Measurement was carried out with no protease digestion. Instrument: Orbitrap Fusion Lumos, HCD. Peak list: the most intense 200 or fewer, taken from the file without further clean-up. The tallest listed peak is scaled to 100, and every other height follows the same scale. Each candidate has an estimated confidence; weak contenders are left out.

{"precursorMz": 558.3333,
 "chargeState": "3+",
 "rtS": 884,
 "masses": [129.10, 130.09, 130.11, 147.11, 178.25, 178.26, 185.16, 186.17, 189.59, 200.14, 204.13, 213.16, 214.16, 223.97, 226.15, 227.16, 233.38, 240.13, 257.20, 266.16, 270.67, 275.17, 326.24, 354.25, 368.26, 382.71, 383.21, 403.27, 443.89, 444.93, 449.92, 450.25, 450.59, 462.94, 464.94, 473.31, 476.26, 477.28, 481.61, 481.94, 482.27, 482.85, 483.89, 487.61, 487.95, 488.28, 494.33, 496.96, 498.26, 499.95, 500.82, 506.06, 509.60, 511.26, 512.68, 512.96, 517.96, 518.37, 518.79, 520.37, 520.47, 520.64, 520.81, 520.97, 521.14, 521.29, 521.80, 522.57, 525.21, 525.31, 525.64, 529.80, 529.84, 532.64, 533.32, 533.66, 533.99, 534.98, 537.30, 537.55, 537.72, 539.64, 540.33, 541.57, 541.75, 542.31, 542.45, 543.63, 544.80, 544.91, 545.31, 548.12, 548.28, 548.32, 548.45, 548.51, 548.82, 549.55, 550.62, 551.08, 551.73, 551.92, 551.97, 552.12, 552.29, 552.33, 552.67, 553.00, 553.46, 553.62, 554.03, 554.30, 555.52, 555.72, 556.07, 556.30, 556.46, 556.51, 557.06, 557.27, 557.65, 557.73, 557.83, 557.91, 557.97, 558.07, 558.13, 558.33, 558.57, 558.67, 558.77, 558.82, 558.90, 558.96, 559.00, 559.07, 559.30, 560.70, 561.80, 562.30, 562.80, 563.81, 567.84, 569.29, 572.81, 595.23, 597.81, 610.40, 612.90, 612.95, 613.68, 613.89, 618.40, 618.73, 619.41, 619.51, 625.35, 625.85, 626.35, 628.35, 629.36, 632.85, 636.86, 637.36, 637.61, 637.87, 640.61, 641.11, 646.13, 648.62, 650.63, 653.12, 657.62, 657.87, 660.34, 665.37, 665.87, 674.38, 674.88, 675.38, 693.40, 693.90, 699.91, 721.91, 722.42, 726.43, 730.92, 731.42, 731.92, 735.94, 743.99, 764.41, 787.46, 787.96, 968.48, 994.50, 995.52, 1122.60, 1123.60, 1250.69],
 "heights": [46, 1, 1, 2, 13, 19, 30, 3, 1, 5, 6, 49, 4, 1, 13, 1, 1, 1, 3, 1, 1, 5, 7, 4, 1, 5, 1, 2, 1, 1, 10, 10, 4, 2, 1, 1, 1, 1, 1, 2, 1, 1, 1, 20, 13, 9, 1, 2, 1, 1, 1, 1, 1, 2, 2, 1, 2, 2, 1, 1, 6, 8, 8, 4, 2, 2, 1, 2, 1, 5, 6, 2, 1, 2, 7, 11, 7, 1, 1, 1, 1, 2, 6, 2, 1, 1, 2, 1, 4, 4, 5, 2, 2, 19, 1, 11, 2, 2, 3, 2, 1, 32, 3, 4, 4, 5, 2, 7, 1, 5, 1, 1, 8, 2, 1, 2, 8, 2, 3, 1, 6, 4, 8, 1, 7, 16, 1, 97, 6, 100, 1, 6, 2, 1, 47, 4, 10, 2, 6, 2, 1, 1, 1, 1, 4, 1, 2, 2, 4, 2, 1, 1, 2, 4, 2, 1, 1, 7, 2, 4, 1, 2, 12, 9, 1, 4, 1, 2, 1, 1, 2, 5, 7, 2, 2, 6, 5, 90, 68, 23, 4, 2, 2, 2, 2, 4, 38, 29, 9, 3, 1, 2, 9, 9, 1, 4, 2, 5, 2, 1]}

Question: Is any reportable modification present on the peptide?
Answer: Negative.

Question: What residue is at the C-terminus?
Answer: Glycine (G).

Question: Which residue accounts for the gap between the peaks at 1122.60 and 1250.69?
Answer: Between the peaks lies a gap of 128.09, matching lysine (K), for which the residue mass is 128.09.

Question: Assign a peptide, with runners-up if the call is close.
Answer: VLLPKKTESHHKAKG
Confidence: very strong, 99%
Next best: none found

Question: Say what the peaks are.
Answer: y2 204.13, y3 275.17, y4 403.27, y5 540.33, y5++ 270.67, y7 764.41, y7++ 382.71, y9 994.50, y10 1122.60, y10++ 561.80, y11 1250.69, y11++ 625.85, y12++ 674.38, y12+++ 449.92, y13++ 730.92, y13+++ 487.61, y14++ 787.46, y14+++ 525.31, b2 213.16, b3 326.24, b12++ 699.91, y12-H2O++ 665.37, y13-H2O++ 721.91, b13-H2O++ 726.43, a2 185.16, parent-H2O+++ 552.33, parent+++ 558.33, internal KA 200.14, internal PK 226.15, internal KK 257.20, internal HK 266.16, internal PKK 354.25, a2 isotope 186.17, b2 isotope 214.16, internal PK isotope 227.16, y7++ isotope 383.21, y12+++ isotope 450.25, y12+++ 2nd isotope 450.59, y13+++ isotope 487.95, y13+++ 2nd isotope 488.28, y14+++ isotope 525.64, parent-H2O+++ isotope 552.67, parent+++ isotope 558.67, y10++ isotope 562.30, y10++ 2nd isotope 562.80, y11++ isotope 626.35, y12-H2O++ isotope 665.87, y12++ isotope 674.88, y12++ 2nd isotope 675.38, y13-H2O++ isotope 722.42, y13++ isotope 731.42, y13++ 2nd isotope 731.92, y14++ isotope 787.96, y9 isotope 995.52, y10 isotope 1123.60